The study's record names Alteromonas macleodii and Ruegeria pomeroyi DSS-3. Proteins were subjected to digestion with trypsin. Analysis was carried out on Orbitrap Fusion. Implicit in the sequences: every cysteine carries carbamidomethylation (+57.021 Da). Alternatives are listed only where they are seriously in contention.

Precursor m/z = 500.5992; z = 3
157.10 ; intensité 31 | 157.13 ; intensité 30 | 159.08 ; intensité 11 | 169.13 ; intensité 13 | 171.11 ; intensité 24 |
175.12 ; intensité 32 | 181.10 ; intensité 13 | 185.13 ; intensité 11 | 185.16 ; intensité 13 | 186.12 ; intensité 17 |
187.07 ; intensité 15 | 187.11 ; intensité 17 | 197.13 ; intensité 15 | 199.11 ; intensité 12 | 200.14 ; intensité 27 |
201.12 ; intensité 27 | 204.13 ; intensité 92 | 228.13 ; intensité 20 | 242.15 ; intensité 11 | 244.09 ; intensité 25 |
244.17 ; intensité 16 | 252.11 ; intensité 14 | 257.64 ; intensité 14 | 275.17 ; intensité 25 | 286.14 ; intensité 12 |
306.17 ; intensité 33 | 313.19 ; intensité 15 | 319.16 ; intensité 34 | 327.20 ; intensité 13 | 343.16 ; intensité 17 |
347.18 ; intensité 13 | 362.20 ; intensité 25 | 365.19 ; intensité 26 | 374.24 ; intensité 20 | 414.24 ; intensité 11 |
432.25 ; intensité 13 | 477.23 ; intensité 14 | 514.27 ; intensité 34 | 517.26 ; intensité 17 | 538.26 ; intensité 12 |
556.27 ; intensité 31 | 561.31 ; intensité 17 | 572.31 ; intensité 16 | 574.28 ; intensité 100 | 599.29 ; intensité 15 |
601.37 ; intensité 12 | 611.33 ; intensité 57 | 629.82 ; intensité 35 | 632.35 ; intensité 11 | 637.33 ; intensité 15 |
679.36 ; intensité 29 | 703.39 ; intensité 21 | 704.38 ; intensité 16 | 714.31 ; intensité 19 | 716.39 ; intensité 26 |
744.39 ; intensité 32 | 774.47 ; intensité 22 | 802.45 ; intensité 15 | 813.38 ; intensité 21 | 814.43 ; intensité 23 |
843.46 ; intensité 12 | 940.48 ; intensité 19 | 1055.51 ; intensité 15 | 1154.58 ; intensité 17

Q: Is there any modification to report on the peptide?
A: Modifications to report: none.

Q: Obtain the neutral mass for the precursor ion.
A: The expression (m/z − 1.00728) × 3 evaluates to 1498.776 Da.

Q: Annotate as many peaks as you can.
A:
- 204.13: y2 +GK
- 319.16: y3 +D
- 432.25: y4 +I
- 572.31: y10^2
- 629.82: y11^2 +D
- 679.36: y12^2 +V
- 242.15: b3 +AAV
- 556.27: b6 +DQA
- 186.12: y2-18
- 187.11: y2-17
- 538.26: b6-18
- 286.14: int AVD
- 343.16: int VDQ

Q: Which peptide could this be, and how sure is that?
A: AAVDQARQDIIDGK (prob. 0.99)

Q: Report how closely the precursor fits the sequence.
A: We calculate m/z 500.5986, so the error is +1.2 ppm.

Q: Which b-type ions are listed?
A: b3 and b6.